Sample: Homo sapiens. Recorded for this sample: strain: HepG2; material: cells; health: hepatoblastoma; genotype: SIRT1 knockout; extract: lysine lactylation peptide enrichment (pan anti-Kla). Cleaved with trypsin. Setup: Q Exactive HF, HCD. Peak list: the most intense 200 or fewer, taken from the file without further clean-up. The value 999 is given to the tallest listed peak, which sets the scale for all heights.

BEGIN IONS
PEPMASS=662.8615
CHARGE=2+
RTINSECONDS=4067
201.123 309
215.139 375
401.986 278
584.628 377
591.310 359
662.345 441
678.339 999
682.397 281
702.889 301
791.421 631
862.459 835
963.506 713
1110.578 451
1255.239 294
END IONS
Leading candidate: ITFTALSSEK[+72.0211]R
How sure: high
PTMs: lactylation on K10 | Calculated monoisotopic mass: 1323.7034 Da | Error: +3.8 ppm | Explained intensity: 70% | Bonds covered: 6 of 10 | Protein: Forkhead box protein K2 (FOXK2, Q01167) | Protein positions: 152-162 | Organism: Homo sapiens | Measured neutral mass: 1323.708 Da | Order not shown by the fragments: I1-T2, S8-R11
Annotated peaks:
678.339,y5
862.459,y7
963.506,y8
791.421,y6
1110.578,y9
215.139,b2
591.310,y4
201.123,internal-LS